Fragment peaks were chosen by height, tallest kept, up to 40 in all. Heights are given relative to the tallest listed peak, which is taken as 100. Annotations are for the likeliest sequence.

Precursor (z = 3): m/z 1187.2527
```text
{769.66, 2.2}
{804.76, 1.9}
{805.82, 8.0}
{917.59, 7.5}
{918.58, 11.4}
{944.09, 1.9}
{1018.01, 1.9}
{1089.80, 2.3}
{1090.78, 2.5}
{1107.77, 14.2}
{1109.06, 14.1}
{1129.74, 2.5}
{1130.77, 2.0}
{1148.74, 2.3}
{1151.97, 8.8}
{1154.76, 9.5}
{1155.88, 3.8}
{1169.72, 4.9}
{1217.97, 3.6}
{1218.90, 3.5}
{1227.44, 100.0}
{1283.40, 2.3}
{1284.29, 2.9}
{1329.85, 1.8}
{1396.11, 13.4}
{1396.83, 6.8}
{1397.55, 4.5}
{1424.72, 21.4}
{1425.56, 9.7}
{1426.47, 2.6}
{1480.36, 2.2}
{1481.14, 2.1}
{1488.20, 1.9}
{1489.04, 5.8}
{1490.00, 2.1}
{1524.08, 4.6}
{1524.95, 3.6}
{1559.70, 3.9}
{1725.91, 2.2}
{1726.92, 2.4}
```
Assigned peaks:
1227.44 y24^2
1396.11 y27^2
1424.72 y28^2
1489.04 y29^2
1559.70 y31^2
1107.77 b12
1725.91 b18
1169.72 y23-H2O^2
1726.92 b18 13C
Peptide call: DLAAAAAQGPQLPPPQAQPQPSGTGGGVSGQ(deam)DRYDR
Certainty: 0.50
Alternative assignments: DLAAAAAQGPQLPPPQAQPQPSGTGGGVSGQDR(cit)YDR (0.05); something unlisted (0.45)
The peaks do not settle the modification site.
Precursor neutral mass: 3558.736 Da

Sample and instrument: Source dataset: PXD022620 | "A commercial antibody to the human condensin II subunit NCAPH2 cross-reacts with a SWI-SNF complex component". Source organism: Homo sapiens. Conditions of this sample: extract: on-bead tryptic digest of immunoprecipitate; method: Orbitrap Fusion Lumos, 50 cm C18 column. The protein sample was treated with trypsin for digestion. The spectra were recorded with CID fragmentation. Fragment m/z values are accurate only to about 0.5.